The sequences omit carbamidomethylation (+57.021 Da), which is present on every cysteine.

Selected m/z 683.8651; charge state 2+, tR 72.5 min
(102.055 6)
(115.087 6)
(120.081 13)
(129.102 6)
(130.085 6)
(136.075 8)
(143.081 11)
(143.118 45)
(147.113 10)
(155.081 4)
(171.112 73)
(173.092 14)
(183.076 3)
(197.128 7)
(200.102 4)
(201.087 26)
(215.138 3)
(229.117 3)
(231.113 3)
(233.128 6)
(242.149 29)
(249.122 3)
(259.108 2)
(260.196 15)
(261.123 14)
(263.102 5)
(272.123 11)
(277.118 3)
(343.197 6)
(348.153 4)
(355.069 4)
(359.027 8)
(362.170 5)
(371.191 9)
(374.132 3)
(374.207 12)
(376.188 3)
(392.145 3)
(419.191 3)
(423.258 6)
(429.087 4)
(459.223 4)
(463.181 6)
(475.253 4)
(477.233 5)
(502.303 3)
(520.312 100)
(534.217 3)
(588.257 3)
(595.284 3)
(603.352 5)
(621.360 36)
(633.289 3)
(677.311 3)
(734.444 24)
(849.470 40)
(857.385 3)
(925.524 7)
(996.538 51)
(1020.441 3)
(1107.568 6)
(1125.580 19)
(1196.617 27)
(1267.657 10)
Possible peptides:
#1 VAAEFDITPYLK (prob. 99%)
Calculated monoisotopic mass: 1365.7180 Da
Precursor mass error: -1.7 ppm
Protein match: Beta-galactosidase (PBR_1723, D8DW02)
Location: 196-207
Order taken from the database: none
Assigned peaks:
ion	m/z
immonium E	102.055
int AA-CO	115.087
immonium F	120.081
y1-H2O	129.102
y1-NH3	130.085
immonium Y	136.075
int AA	143.081
a2	143.118
y1	147.113
b2	171.112
int AE-CO	173.092
int AE-H2O	183.076
int IT-H2O	197.128
int AE	201.087
int IT	215.138
int DI	229.117
int PY-CO	233.128
b3	242.149
int EF-CO	249.122
int EF-H2O	259.108
y2	260.196
int PY	261.123
int FD	263.102
int AAE	272.123
int EF	277.118
a4	343.197
int AEF	348.153
int TPY	362.170
b4	371.191
int EFD-H2O	374.132
int PYL	374.207
int FDI	376.188
int EFD	392.145
int AAEF	419.191
y3	423.258
int AEFD	463.181
int ITPY	475.253
int FDIT	477.233
y4-H2O	502.303
y4	520.312
y5-H2O	603.352
y5	621.360
b6	633.289
y6	734.444
y7	849.470
y8	996.538
y9-H2O	1107.568
y9	1125.580
y10	1196.617
y11	1267.657

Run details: Species of origin: Segatella baroniae B14. Experimental condition: strain: B14; material: cells; medium: M2-B. The digesting enzyme was trypsin. Setup: Q Exactive HF, HCD.